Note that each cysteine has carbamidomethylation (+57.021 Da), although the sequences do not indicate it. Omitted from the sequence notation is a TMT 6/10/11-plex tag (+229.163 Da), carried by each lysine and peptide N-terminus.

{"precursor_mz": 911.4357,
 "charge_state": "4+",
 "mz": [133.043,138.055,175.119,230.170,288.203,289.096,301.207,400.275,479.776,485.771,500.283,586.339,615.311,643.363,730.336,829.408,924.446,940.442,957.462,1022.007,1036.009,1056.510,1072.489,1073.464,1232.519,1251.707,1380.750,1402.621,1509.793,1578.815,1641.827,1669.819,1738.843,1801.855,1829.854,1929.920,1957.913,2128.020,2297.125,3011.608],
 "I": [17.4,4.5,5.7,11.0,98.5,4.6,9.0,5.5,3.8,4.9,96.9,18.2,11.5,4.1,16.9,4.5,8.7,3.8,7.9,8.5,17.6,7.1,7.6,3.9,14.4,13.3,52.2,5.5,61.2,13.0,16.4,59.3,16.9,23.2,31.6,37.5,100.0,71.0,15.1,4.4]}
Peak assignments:
ion	m/z
y1 +R	175.119
y2 +L	288.203
y4 +PD	500.283
y5 +D	615.311
y6 +D	730.336
y7 +V	829.408
y8 +Q	957.462
y9 +D	1072.489
y10 +C	1232.519
y12 +GL	1402.621
b1 +A	301.207
b2 +V	400.275
b4 +GE	586.339
b7(2+) +PMR	485.771
b10 +PLA	1251.707
b11 +E	1380.750
b12 +E	1509.793
b13 +C	1669.819
b14 +C	1829.854
b15 +Q	1957.913
b16(2+) +L	1036.009
b17 +G	2128.020
y8-NH3	940.442
a13	1641.827
a14	1801.855
a15	1929.920
internal CQ	289.096
C(cam) immonium	133.043
whole tag	230.170
Assignment: AVGEPMRPLAEECCQLGLGLCDQVDDPDLR
Certainty: firm
Runners-up: none found
Modifications: only the fixed ones | Calculated monoisotopic mass: 3641.7149 Da | Precursor error: -0.3 ppm | Explained intensity: 90% | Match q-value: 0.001 | Organism: Homo sapiens | Measured neutral mass: 3641.714 Da | Order not shown by the fragments: G3-E4, P5-R7, P8-A10, G19-L20, P27-D28

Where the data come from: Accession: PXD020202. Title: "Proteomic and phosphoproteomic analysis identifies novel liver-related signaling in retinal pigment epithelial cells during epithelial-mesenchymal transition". Biological source: Homo sapiens. Sample details: strain: hiPSC-derived retinal pigment epithelium (from IMR-90 fibroblast iPSCs); material: cells. Enzyme used for proteolysis: trypsin. Data acquired on Q Exactive. Multiply charged fragments may be listed at their singly charged m/z, since the data were charge-deconvoluted.